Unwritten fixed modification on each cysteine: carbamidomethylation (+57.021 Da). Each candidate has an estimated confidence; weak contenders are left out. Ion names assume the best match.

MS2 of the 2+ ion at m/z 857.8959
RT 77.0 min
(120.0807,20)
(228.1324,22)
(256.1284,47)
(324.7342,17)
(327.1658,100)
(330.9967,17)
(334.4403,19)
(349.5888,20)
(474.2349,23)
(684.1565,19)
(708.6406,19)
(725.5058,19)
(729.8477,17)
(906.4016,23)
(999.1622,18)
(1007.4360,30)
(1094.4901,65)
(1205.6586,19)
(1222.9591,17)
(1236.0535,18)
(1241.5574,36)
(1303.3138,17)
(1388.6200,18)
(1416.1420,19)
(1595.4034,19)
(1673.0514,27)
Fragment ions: {"327.1658": "b3", "1094.4901": "y10", "256.1284": "b2", "1241.5574": "y11", "906.4016": "y8", "474.2349": "b4", "228.1324": "a2", "120.0807": "imm(F)", "1388.6200": "y12"}
Top candidate: [+27.9949]-NIAFFSTNCVEGTAR (40%); else none of these (60%)
Neutral mass: 1713.777 Da

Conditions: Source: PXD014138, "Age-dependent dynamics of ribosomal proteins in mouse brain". Species of origin: Mus musculus. Experimental condition: strain: CD-1 IGS. For digestion, trypsin was used. Measured on Orbitrap Fusion.